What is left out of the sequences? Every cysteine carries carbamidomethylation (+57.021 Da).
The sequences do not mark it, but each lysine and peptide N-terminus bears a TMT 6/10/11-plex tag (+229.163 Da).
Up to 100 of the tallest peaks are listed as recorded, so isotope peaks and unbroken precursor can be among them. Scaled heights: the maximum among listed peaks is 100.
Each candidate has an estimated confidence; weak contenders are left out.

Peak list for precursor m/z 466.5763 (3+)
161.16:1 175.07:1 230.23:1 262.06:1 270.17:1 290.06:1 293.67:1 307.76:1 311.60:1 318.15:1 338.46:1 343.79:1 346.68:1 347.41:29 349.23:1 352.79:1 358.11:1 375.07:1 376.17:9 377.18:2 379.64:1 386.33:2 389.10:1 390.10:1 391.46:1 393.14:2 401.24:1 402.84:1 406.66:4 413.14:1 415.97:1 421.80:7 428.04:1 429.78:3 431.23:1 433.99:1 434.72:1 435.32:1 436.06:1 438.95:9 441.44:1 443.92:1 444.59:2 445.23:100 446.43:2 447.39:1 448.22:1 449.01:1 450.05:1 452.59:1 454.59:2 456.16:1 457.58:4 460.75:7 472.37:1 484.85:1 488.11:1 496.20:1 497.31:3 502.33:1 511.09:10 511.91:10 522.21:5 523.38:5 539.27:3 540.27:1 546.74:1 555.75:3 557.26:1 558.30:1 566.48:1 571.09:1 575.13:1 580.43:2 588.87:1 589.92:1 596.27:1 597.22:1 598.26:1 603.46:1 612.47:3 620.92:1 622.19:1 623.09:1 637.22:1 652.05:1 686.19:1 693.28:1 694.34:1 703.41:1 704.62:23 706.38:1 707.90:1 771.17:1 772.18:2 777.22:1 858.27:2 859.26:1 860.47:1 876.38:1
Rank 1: RNNM(ox)DFSIR
Match probability: 0.90
Alternatives: none
Mods: oxidation on M4
Calculated monoisotopic mass: 1396.7084 Da
Intensity explained: 14%
Backbone bonds with an ion: 5 of 8
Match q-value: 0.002
Measured neutral mass: 1396.707 Da
Residues the ladder does not order: N2-D5
Annotated peaks: 522.21 [y4], 386.33 [b1], 438.95 [b5²⁺], 511.91 [b6²⁺], 555.75 [b7²⁺], 612.47 [b8²⁺], 429.78 [b5-H2O²⁺], 460.75 [precursor-H2O³⁺]

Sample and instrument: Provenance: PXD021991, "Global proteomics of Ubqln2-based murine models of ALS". Species listed for the study: Homo sapiens and Mus musculus. The sample: material: hippocampus; tmt channels: Ubqln2 knockout and wild type littermates mixed; method: TMT10-plex SPS-MS3, Orbitrap Fusion; fraction: 5. The protease used was trypsin. The data were collected using CID fragmentation. The fragment scans are low resolution (about ±0.5 m/z).